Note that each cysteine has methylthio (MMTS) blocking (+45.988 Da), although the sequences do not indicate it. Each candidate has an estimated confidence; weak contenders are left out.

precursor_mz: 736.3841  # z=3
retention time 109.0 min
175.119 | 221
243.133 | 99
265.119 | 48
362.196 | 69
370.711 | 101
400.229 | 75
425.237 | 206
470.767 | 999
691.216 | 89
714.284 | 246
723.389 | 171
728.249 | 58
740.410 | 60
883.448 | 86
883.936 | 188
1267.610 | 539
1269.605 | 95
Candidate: [Gln->pyro-Glu]-QSLIAIEREEDSIPSRPQR
ID confidence: 90%
Modifications: cyclisation to pyroglutamate on the N-terminus | Elemental formula: C93H155N29O33 | Mass error: -1.7 ppm | Bonds covered: 5 of 18 | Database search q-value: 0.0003 | Organism: Saccharomyces cerevisiae
Labelled peaks:
m/z 175.119: y1
m/z 400.229: y3
m/z 740.410: y6
m/z 370.711: y6++
m/z 470.767: y8++
m/z 425.237: b4
m/z 1267.610: b11
m/z 723.389: y6-NH3
m/z 362.196: y6-NH3++
m/z 883.448: y15-NH3++
m/z 243.133: int IE

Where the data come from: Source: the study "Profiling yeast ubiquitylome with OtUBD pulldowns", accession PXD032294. Species of origin: Saccharomyces cerevisiae. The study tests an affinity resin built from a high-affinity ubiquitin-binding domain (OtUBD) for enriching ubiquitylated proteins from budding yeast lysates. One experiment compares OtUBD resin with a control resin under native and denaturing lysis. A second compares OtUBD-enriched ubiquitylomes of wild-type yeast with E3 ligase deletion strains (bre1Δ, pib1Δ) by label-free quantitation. Sample details: material: whole cell lysate, affinity pulldown eluate; medium: YPD; time: mid-exponential phase. Proteolysis was carried out with trypsin. Which instrument? Q Exactive.